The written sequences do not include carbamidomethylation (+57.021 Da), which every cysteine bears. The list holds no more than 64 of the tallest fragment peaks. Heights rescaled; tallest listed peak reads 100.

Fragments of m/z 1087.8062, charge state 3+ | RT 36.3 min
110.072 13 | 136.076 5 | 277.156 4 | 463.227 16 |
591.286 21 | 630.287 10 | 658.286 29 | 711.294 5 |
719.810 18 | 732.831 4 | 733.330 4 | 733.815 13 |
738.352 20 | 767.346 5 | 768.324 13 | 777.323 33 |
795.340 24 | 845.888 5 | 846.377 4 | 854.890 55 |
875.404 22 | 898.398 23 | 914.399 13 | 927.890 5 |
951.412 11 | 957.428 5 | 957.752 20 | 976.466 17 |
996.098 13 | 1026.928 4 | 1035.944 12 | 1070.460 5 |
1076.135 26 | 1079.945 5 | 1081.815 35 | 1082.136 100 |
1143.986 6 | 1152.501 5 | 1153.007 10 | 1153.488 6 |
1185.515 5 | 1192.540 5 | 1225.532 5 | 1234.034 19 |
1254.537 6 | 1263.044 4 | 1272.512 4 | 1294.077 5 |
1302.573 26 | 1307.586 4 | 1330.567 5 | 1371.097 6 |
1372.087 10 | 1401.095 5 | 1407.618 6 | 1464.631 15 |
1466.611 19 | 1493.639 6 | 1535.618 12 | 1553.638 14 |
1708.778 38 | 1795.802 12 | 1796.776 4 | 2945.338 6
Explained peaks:
463.23,y4
591.29,y5 +Q
738.35,y6 +F
875.40,y7 +H
976.47,y8 +T
1192.54,y10 +SE
1407.62,y12 +TN
1464.63,y13 +G
732.83,y13(2+)
1708.78,y15 +PF
854.89,y15(2+)
1795.80,y16 +S
898.40,y16(2+)
1152.50,y20(2+)
1234.03,y21(2+) +Y
1302.57,y22(2+) +H
1371.10,y23(2+) +H
277.16,b2 +YL
658.29,b5 +DEH
795.34,b6 +H
1466.61,b11
733.82,b11(2+)
1553.64,b12 +S
777.32,b12(2+)
927.89,b15(2+) +PFG
845.89,y15-H2O(2+)
846.38,y15-NH3(2+)
1143.99,y20-NH3(2+)
1225.53,y21-NH3(2+)
1294.08,y22-NH3(2+)
1535.62,b12-H2O
768.32,b12-H2O(2+)
1026.93,b17-NH3(2+)
1070.46,b18-NH3(2+)
630.29,a5
767.35,a6
1081.82,precursor-H2O(3+)
1082.14,precursor-NH3(3+)
110.07,immonium H
136.08,immonium Y
733.33,y13(2+) isotope
1153.01,y20(2+) isotope
Peptide matches:
  YLDEHHYENQHSPFGTNSETHFQSNSR, firm, 99%
Modified residues: none; Chemical formula: C140H193N43O49; Precursor mass error: +1.1 ppm; Cleavages seen: 15 of 26; From protein: Protein transport protein Sec16B (SEC16B, Q96JE7); Residues: 156-182; Protein's organism: Homo sapiens; Stretches of unproven order: Y1-L2, D3-E4, E8-H11, P13-F14, T16-N17, S18-E19, S24-R27

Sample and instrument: The sample was obtained from Homo sapiens. The proteins underwent trypsin digestion. Fragmentation was carried out by HCD.